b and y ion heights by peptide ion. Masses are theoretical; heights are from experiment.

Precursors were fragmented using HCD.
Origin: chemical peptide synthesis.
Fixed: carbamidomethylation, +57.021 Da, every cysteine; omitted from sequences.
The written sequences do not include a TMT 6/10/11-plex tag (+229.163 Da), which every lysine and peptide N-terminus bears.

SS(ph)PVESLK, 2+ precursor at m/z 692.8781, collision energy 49
[317.2022,92] (b1)
[376.2757,100] (y1)
[484.2006,4] (b2)
[489.3598,35] (y2)
[576.3918,55] (y3)
[705.4344,28] (y4)
[804.5028,6] (y5)
[901.5556,17] (y6)

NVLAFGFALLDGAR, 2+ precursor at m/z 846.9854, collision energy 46
[175.1190,56] (y1)
[246.1561,2] (y2)
[303.1775,100] (y3)
[344.2131,94] (b1)
[418.2045,5] (y4)
[443.2816,49] (b2)
[460.2534,2] (y9(2+))
[531.2885,3] (y5)
[556.3656,35] (b3)
[627.4027,33] (b4)
[644.3726,2] (y6)
[715.4097,2] (y7)
[774.4711,9] (b5)
[831.4926,25] (b6)
[862.4781,2] (y8)
[919.4996,4] (y9)
[978.5610,8] (b7)
[1049.5981,4] (b8)
[1066.5680,3] (y10)
[1137.6051,4] (y11)
[1250.6892,3] (y12)
[1349.7576,1] (y13)

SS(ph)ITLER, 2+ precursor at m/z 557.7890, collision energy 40
[175.1190,100] (y1)
[304.1616,9] (y2)
[317.2022,16] (b1)
[417.2456,9] (y3)
[484.2006,4] (b2)
[597.2847,1] (b3)
[631.3774,13] (y5)
[698.3323,1] (b4)
[811.4164,1] (b5)
[940.4590,1] (b6)

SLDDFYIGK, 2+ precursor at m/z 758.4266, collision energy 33
[317.2022,42] (b1)
[376.2757,55] (y1)
[430.2863,19] (b2)
[433.2972,99] (y2)
[545.3132,72] (b3)
[546.3813,32] (y3)
[660.3402,100] (b4)
[709.4446,26] (y4)
[807.4086,26] (b5)
[856.5130,39] (y5)
[970.4719,20] (b6)
[1083.5560,10] (b7)
[1086.5669,8] (y7)
[1199.6510,2] (y8)

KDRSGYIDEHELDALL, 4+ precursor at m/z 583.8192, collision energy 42
[132.1019,23] (y1)
[245.1860,5] (y2)
[294.2177,2] (b1(2+))
[351.7312,7] (b2(2+))
[389.2292,2] (b6(3+))
[426.9239,2] (b7(3+))
[429.7817,3] (b3(2+))
[465.2662,64] (b8(3+))
[501.8085,1] (b5(2+))
[508.2804,59] (b9(3+))
[553.9667,27] (b10(3+))
[583.3401,10] (b6(2+))
[587.4281,2] (b1)
[596.9809,20] (b11(3+))
[634.6755,3] (b12(3+))
[639.8821,6] (b7(2+))
[673.0179,13] (b13(3+))
[697.3956,100] (b8(2+))
[702.4550,5] (b2)
[761.9169,75] (b9(2+))
[830.4464,5] (b10(2+))
[894.9677,1] (b11(2+))